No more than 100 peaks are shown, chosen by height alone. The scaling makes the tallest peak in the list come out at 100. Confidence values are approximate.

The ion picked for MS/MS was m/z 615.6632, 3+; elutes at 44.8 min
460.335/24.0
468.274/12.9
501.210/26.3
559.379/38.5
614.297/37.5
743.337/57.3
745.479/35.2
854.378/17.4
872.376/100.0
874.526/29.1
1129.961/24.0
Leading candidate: HFSEIEEVESVVSLLK, 0.90
Modified residues: none
Formula: C83H133N19O28
Calculated mass: 1843.9567 Da
Precursor error: +6.0 ppm
Share of listed intensity explained: 76%
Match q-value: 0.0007
Ion assignments: 501.21 b4, 559.38 y5, 743.34 b6, 745.48 y7, 854.38 b7-H2O, 872.38 b7, 874.53 y8

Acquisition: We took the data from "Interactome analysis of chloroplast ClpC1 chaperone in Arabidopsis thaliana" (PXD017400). Sample source (organism): Arabidopsis thaliana. Sample details: material: rosette leaf, StrepTactin affinity eluate. Digested with trypsin. The instrument was Q Exactive.